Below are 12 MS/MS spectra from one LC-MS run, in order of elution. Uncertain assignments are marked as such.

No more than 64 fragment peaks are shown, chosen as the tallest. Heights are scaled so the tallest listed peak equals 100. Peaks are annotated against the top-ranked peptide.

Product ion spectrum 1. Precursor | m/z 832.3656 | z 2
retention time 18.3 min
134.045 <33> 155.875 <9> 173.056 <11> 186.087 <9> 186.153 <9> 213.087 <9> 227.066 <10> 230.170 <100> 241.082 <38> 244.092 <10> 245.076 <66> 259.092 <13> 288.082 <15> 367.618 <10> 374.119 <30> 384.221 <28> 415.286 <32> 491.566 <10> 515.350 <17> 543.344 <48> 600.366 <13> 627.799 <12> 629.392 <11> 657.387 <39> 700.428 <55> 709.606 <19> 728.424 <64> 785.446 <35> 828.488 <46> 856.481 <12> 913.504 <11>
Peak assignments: 134.045 (y1); 415.286 (b2); 543.344 (b3); 600.366 (b4); 657.387 (b5); 728.424 (b6); 785.446 (b7); 856.481 (b8); 913.504 (b9); 245.076 (y2-H2O); 374.119 (y3-H2O); 384.221 (b7-H2O^2); 627.799 (b12-H2O^2); 515.350 (a3); 629.392 (a5); 700.428 (a6); 828.488 (a8); 173.056 (internal-GD); 186.087 (internal-GQ); 241.082 (internal-EE-H2O); 244.092 (internal-AGD); 259.092 (internal-EE); 288.082 (internal-GDD); 230.170 (cleaved tag)
Suggested sequence: K(tmt)GQGGAGAGDDEEED
Reliability: 0.98
Backbone bonds with an ion: 9 of 14

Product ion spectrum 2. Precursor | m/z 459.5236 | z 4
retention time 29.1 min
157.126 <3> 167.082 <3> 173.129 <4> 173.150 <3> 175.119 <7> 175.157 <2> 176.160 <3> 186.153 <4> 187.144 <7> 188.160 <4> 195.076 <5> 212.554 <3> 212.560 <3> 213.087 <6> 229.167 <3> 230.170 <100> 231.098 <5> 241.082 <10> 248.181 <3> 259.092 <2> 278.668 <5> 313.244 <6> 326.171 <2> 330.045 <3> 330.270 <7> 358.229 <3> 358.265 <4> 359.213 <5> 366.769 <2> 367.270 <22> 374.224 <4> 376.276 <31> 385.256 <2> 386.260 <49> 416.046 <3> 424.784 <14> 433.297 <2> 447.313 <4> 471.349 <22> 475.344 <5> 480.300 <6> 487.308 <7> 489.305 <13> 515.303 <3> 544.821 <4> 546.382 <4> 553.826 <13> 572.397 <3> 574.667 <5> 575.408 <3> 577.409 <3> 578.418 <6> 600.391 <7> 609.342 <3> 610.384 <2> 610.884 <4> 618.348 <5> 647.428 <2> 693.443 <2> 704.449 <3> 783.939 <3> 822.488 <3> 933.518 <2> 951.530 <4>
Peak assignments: 376.276 (y1); 367.270 (y2^2); 424.784 (y3^2); 489.305 (y4^2); 553.826 (y5^2); 618.348 (y6^2); 574.667 (y8^3); 471.349 (b2); 600.391 (b3); 358.265 (y1-H2O); 480.300 (y4-H2O^2); 544.821 (y5-H2O^2); 609.342 (y6-H2O^2); 572.397 (a3); 230.170 (cleaved tag)
Suggested sequence: LK(tmt)EEEEDK(tmt)K(tmt)
Reliability: 0.99
Backbone bonds with an ion: 8 of 8

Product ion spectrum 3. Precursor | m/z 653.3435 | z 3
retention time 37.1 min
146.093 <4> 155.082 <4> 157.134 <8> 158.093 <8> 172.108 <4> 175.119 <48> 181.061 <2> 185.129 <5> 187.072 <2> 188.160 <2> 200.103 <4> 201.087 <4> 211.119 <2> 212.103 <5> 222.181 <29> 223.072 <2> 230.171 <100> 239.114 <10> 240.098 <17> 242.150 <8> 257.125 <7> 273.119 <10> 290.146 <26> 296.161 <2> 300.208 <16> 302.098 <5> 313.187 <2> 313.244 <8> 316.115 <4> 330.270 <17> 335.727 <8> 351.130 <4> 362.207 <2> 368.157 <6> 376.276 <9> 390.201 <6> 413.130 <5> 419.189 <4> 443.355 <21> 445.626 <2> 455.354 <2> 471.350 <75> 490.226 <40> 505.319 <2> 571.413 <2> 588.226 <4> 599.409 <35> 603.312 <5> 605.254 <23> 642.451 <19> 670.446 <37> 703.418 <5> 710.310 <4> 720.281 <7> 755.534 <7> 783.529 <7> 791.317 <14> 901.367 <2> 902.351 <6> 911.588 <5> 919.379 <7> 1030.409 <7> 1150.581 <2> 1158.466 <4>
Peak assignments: 175.119 (y1); 290.146 (y2); 419.189 (y3); 490.226 (y4); 605.254 (y5); 720.281 (y6); 791.317 (y7); 919.379 (y8); 471.350 (b2); 599.409 (b3); 300.208 (b3^2); 670.446 (b4); 335.727 (b4^2); 783.529 (b5); 911.588 (b6); 158.093 (y1-NH3); 273.119 (y2-NH3); 588.226 (y5-NH3); 901.367 (y8-H2O); 902.351 (y8-NH3); 1030.409 (y9-NH3); 1158.466 (y10-NH3); 330.270 (a1); 443.355 (a2); 571.413 (a3); 642.451 (a4); 755.534 (a5); 157.134 (internal-AL-CO); 172.108 (internal-QA-CO); 185.129 (internal-AL); 187.072 (internal-AD); 200.103 (internal-QA); 201.087 (internal-AE); 242.150 (internal-IQ); 257.125 (internal-QQ); 302.098 (internal-ADD); 313.187 (internal-IQA); 316.115 (internal-DAE); 230.171 (cleaved tag)
Suggested sequence: K(tmt)IQALQQQADDAEDR
Reliability: 0.65
Competing matches: (tmt)-KIQALQQQADDAEDR 0.30
Positional isomers that this scan does not fully resolve.

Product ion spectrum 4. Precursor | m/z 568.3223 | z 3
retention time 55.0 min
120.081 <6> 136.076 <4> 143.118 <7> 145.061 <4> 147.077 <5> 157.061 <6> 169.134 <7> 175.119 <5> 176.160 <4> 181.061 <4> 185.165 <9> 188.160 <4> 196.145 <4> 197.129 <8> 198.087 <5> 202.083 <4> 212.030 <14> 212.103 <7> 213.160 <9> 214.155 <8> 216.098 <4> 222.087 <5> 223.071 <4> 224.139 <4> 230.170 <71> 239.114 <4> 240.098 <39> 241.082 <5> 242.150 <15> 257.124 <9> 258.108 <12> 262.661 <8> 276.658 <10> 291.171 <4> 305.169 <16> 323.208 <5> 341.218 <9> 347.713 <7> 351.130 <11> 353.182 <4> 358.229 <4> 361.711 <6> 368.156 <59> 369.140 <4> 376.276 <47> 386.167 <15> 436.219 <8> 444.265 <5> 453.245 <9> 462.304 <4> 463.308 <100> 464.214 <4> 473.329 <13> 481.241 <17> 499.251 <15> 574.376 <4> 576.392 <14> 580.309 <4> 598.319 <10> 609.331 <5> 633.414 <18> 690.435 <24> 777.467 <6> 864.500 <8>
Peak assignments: 376.276 (y1); 463.308 (y2); 576.392 (y3); 633.414 (y4); 690.435 (y5); 777.467 (y6); 864.500 (y7); 258.108 (b2); 386.167 (b3); 499.251 (b4); 598.319 (b5); 240.098 (b2-H2O); 241.082 (b2-NH3); 368.156 (b3-H2O); 369.140 (b3-NH3); 481.241 (b4-H2O); 580.309 (b5-H2O); 145.061 (internal-SG); 185.165 (internal-IV-CO); 198.087 (internal-QS-H2O); 202.083 (internal-SGG); 213.160 (internal-IV); 214.155 (internal-QI-CO); 216.098 (internal-QS); 242.150 (internal-QI); 257.124 (internal-QQ); 341.218 (internal-QIV); 230.170 (cleaved tag)
Suggested sequence: EQQIVIQSSGGLSK(tmt)
Reliability: 0.99
Backbone bonds with an ion: 11 of 13

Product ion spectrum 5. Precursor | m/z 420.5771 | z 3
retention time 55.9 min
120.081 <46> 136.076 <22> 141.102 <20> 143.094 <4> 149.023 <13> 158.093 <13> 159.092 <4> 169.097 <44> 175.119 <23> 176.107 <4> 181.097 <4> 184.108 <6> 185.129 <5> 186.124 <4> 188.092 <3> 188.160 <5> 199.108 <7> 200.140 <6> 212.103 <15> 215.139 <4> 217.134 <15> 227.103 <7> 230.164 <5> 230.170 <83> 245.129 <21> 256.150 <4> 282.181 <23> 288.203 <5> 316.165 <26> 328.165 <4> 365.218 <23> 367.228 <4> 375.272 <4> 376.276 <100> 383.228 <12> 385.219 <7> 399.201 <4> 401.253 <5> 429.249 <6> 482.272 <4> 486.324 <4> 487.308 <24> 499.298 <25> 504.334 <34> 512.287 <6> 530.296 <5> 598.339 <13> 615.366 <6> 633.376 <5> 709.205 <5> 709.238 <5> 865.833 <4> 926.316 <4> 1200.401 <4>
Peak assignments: 376.276 (y1); 504.334 (y2); 633.376 (y3); 245.129 (b2); 316.165 (b3); 429.249 (b4); 530.296 (b5); 486.324 (y2-H2O); 487.308 (y2-NH3); 615.366 (y3-H2O); 499.298 (y7-H2O^2); 512.287 (b5-H2O); 217.134 (a2); 401.253 (a4); 141.102 (internal-PA-CO); 169.097 (internal-PA); 181.097 (internal-TP-H2O); 185.129 (internal-AL); 199.108 (internal-TP); 215.139 (internal-LT); 227.103 (internal-PE); 282.181 (internal-PAL); 383.228 (internal-PALT); 120.081 (immonium F); 230.170 (cleaved tag)
Suggested sequence: FPALTPEQK(tmt)
Reliability: 0.99
Backbone bonds with an ion: 7 of 8

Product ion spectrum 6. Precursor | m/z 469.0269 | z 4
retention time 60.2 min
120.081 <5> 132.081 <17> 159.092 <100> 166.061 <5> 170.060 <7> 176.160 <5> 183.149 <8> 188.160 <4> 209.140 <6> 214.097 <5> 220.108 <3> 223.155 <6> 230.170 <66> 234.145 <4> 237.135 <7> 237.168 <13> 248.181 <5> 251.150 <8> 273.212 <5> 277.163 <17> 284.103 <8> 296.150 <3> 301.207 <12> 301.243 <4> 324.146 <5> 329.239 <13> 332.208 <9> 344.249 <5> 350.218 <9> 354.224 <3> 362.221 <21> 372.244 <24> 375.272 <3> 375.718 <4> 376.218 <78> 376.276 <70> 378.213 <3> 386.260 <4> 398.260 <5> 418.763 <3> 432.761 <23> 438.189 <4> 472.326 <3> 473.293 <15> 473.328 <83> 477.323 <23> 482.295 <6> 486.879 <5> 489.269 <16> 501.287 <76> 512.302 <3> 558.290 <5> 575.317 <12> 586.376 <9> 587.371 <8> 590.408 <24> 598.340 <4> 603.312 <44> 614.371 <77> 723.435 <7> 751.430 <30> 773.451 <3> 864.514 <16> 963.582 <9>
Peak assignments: 376.276 (y1); 473.328 (y2); 237.168 (y2^2); 587.371 (y3); 773.451 (y4); 301.207 (b1); 372.244 (b2); 501.287 (b3); 614.371 (b4); 751.430 (b5); 376.218 (b5^2); 864.514 (b6); 432.761 (b6^2); 963.582 (b7); 482.295 (b7^2); 273.212 (a1); 344.249 (a2); 473.293 (a3); 586.376 (a4); 723.435 (a5); 209.140 (internal-VH-CO); 223.155 (internal-LH-CO); 237.135 (internal-VH); 251.150 (internal-LH); 296.150 (internal-HW-CO); 324.146 (internal-HW); 350.218 (internal-HLV); 438.189 (internal-HWN); 159.092 (immonium W); 230.170 (cleaved tag)
Suggested sequence: (tmt)-AAELHLVHWNPK(tmt)
Reliability: 0.99
Backbone bonds with an ion: 11 of 11

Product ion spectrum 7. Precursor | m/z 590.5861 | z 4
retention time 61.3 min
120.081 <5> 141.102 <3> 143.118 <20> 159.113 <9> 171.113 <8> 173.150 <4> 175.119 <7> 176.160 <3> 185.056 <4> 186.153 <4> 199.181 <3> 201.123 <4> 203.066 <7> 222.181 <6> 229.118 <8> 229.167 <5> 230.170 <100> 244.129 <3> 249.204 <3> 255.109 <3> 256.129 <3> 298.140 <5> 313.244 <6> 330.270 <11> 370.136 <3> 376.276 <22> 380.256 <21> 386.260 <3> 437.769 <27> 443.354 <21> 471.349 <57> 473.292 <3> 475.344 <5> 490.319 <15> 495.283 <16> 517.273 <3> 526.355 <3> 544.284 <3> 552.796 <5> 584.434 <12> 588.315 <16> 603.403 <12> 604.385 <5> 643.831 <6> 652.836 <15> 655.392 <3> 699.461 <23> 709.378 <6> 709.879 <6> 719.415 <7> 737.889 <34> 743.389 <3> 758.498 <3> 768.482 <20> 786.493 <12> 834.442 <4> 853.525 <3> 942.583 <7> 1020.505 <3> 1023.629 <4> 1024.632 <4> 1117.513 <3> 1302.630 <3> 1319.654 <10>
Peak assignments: 376.276 (y1); 490.319 (y2); 603.403 (y3); 380.256 (y4^2); 437.769 (y5^2); 495.283 (y6^2); 552.796 (y7^2); 588.315 (y8^2); 652.836 (y9^2); 709.378 (y10^2); 737.889 (y11^2); 471.349 (b2); 584.434 (b3); 699.461 (b4); 786.493 (b5); 942.583 (b7); 473.292 (y2-NH3); 544.284 (y7-NH3^2); 643.831 (y9-H2O^2); 768.482 (b5-H2O); 330.270 (a1); 443.354 (a2); 758.498 (a5); 143.118 (internal-GI-CO); 171.113 (internal-GI); 185.056 (internal-DS-H2O); 201.123 (internal-LD-CO); 203.066 (internal-DS); 229.118 (internal-LD); 244.129 (internal-SVG); 230.170 (cleaved tag); 709.879 (y10^2 iso1)
Suggested sequence: K(tmt)ILDSVGIEADDDRLNK(tmt)
Reliability: 0.99
Backbone bonds with an ion: 15 of 16

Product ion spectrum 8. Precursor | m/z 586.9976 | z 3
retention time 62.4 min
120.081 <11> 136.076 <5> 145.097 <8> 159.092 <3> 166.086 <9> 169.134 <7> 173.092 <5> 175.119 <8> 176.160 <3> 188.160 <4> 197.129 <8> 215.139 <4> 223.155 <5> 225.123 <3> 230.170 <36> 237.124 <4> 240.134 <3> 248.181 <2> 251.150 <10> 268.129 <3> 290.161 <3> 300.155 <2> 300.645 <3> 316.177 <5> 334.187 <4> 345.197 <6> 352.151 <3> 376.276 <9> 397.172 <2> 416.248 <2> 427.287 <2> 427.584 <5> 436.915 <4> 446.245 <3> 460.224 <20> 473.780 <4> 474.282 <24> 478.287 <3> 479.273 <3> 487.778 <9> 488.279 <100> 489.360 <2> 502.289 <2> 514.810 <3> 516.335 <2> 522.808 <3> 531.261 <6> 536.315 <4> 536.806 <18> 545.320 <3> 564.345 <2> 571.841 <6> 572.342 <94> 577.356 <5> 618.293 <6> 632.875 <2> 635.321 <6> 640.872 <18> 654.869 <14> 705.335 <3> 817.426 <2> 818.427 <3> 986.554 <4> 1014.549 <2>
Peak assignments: 166.086 (y1); 237.124 (y2); 345.197 (b1); 460.224 (b2); 531.261 (b3); 618.293 (b4); 488.279 (b5^2); 536.806 (b6^2); 654.869 (b8^2); 479.273 (b5-H2O^2); 334.187 (internal-PVH); 516.335 (internal-ASK(tmt)); 120.081 (immonium F); 230.170 (cleaved tag)
Suggested sequence: (tmt)-DDASK(tmt)PVHLTAF
Reliability: 0.99
Backbone bonds with an ion: 9 of 11

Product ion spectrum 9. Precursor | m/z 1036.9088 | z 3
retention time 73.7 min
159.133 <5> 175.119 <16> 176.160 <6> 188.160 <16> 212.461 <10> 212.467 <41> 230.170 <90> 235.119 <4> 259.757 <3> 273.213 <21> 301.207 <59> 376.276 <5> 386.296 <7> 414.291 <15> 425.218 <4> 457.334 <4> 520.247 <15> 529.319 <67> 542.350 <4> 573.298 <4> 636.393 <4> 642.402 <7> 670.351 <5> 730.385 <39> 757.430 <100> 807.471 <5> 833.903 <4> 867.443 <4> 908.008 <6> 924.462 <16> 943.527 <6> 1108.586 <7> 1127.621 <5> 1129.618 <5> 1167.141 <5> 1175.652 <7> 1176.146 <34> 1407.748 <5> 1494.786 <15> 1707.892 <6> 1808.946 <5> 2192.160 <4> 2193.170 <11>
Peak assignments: 175.119 (y1); 520.247 (y6); 730.385 (y8); 867.443 (y9); 924.462 (y10); 1108.586 (y12); 1707.892 (y19); 301.207 (b1); 414.291 (b2); 529.319 (b3); 642.402 (b4); 757.430 (b5); 908.008 (b14^2); 425.218 (y9-H2O^2); 273.213 (a1); 386.296 (a2); 235.119 (internal-HP); 542.350 (internal-PSK(tmt)); 230.170 (cleaved tag)
Suggested sequence: (tmt)-ALDLDPSK(tmt)TN(deam)VSGGAIALGHPLGGSGSR as its M+2 isotope
Reliability: 0.85
Competing matches: (tmt)-ALDLDPSK(tmt)TNVSGGAIALGHPLGGSGSR as its M+3 isotope 0.05
Either deamidation, or the instrument picked a heavier isotope.
Backbone bonds with an ion: 13 of 27

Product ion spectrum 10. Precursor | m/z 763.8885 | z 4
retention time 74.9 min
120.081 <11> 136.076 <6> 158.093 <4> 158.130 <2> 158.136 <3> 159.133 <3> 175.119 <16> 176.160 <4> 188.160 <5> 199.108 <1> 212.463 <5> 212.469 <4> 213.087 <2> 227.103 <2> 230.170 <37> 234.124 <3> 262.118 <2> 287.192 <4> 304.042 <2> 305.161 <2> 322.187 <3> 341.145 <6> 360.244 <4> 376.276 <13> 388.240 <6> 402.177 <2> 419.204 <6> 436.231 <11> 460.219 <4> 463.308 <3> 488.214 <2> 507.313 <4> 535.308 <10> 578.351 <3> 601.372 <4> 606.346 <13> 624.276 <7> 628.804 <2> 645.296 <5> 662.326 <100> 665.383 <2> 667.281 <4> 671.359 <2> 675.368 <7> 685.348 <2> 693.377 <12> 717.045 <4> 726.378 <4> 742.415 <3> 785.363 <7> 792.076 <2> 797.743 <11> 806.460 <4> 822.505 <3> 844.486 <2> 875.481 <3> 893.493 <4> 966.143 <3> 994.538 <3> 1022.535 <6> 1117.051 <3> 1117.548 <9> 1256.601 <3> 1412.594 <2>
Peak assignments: 175.119 (y1); 322.187 (y2); 436.231 (y3); 662.326 (y5); 742.415 (y10^2); 287.192 (b1); 388.240 (b2); 535.308 (b3); 606.346 (b4); 693.377 (b5); 806.460 (b6); 893.493 (b7); 1022.535 (b8); 785.363 (b12^2); 726.378 (b15^3); 797.743 (b17^3); 158.093 (y1-NH3); 305.161 (y2-NH3); 419.204 (y3-NH3); 645.296 (y5-NH3); 675.368 (b5-H2O); 875.481 (b7-H2O); 360.244 (a2); 507.313 (a3); 578.351 (a4); 665.383 (a5); 994.538 (a8); 199.108 (internal-PE-CO); 213.087 (internal-DP); 227.103 (internal-PE); 234.124 (internal-NF-CO); 262.118 (internal-NF); 341.145 (internal-PEN); 488.214 (internal-PENF); 120.081 (immonium F); 230.170 (cleaved tag)
Suggested sequence: (tmt)-GTFASLSELHC(cam)DK(tmt)LHVDPENFR plus a sodium ion in place of a proton (+21.982 Da), site not determined
Reliability: 0.90

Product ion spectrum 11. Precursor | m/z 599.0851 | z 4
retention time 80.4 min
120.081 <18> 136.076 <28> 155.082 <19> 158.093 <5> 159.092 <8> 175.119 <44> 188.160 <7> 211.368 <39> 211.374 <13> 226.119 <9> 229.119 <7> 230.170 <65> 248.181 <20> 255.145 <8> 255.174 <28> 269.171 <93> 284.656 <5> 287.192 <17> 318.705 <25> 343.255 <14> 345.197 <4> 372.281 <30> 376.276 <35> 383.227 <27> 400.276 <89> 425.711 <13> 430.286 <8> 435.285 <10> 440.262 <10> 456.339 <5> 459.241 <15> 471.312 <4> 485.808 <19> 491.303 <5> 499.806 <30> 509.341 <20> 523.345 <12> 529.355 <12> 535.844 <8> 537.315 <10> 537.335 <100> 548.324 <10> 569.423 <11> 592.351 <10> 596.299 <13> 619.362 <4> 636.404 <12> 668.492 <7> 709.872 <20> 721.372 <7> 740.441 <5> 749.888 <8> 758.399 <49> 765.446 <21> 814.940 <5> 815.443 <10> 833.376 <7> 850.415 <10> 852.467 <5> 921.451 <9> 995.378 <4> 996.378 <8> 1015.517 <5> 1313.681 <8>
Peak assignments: 175.119 (y1); 740.441 (y7); 709.872 (y14^2); 758.399 (y15^2); 814.940 (y16^2); 287.192 (b1); 400.276 (b2); 537.335 (b3); 269.171 (b3^2); 636.404 (b4); 318.705 (b4^2); 765.446 (b5); 383.227 (b5^2); 158.093 (y1-NH3); 749.888 (y15-NH3^2); 372.281 (a2); 509.341 (a3); 155.082 (internal-PG); 226.119 (internal-PGA); 229.119 (internal-VE); 230.170 (cleaved tag)
Suggested sequence: (tmt)-GIHVEIPGAQAESLGPLQVAR, carrying a sodium ion in place of a proton (+21.982 Da) at an undetermined site
Reliability: 0.40

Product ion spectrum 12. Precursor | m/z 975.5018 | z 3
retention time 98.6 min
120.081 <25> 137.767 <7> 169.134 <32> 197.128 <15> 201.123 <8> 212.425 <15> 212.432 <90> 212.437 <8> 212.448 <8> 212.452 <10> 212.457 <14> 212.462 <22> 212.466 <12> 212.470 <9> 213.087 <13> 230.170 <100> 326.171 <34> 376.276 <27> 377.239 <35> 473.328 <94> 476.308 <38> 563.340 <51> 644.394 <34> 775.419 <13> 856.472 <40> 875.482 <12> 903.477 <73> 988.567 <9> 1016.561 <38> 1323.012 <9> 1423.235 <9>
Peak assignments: 376.276 (y1); 473.328 (y2); 644.394 (y4); 856.472 (y6); 377.239 (b1); 476.308 (b2); 563.340 (b3); 775.419 (b5); 903.477 (b6); 1016.561 (b7); 875.482 (a6); 988.567 (a7); 169.134 (internal-PV-CO); 197.128 (internal-PV); 213.087 (internal-PD); 326.171 (internal-PVE); 120.081 (immonium F); 230.170 (cleaved tag)
Suggested sequence: (tmt)-FVSPDQLPVEFGGTM(ox)TDPDGNPK(tmt) as its M+2 isotope
Reliability: 0.75
Competing matches: (tmt)-FVSPDQLP(ox)VEFGGTMTDPDGNPK(tmt) as its M+2 isotope 0.15
Positional isomers that this scan does not fully resolve.

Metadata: The biological source of the sample is Mus musculus. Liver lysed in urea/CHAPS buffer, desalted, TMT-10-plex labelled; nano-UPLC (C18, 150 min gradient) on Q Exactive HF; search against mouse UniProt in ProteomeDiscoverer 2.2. Recorded for this sample: material: liver. Proteins were cut into peptides with trypsin. Note that the instrument was Q Exactive HF.